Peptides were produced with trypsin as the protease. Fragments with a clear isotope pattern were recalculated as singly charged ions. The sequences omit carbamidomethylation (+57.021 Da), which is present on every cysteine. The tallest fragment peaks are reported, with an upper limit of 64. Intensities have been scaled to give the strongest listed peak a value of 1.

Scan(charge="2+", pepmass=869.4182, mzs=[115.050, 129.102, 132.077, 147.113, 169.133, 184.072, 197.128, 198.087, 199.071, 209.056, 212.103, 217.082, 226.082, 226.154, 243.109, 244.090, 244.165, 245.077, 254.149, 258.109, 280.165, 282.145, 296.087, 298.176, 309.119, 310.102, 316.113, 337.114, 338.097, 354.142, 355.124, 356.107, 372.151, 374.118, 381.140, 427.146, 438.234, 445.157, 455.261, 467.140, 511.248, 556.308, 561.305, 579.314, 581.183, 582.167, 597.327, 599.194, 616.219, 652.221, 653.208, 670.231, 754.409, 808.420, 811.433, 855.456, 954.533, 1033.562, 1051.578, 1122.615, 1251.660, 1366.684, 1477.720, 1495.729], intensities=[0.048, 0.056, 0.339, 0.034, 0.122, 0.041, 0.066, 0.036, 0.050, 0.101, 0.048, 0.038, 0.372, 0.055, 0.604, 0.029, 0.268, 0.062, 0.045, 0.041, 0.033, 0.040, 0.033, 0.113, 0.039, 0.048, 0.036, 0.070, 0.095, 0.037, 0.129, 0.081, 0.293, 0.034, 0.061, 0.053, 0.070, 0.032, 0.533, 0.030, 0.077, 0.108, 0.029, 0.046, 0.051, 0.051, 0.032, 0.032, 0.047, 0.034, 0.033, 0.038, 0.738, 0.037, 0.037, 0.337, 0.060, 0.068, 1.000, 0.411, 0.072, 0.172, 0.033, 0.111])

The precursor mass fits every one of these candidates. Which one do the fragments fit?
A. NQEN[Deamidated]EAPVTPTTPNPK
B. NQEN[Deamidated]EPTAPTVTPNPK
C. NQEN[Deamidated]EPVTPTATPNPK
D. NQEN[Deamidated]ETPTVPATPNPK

A, that is, NQEN[Deamidated]EAPVTPTTPNPK.

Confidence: 0.99
Fragment assignments: 147.113 = y1, 244.165 = y2, 455.261 = y4, 556.308 = y5, 754.409 = y7, 855.456 = y8, 954.533 = y9, 1051.578 = y10, 1122.615 = y11, 1251.660 = y12, 1366.684 = y13, 1495.729 = y14, 243.109 = b2, 372.151 = b3, 616.219 = b5, 129.102 = y1-H2O, 226.154 = y2-H2O, 438.234 = y4-NH3, 1033.562 = y10-H2O, 1477.720 = y14-H2O, 226.082 = b2-NH3, 354.142 = b3-H2O, 355.124 = b3-NH3, 599.194 = b5-NH3, 670.231 = b6-NH3, 169.133 = PV-CO internal, 197.128 = PV internal, 212.103 = PN internal, 217.082 = EN[Deamidated]-CO internal, 245.077 = EN[Deamidated] internal, 258.109 = QE internal, 280.165 = PVT-H2O internal, 298.176 = PVT internal, 316.113 = N[Deamidated]EA internal, 356.107 = EN[Deamidated]E-H2O internal, 374.118 = EN[Deamidated]E internal, 445.157 = EN[Deamidated]EA internal, 511.248 = PTTPN internal, 597.327 = PVTPTT internal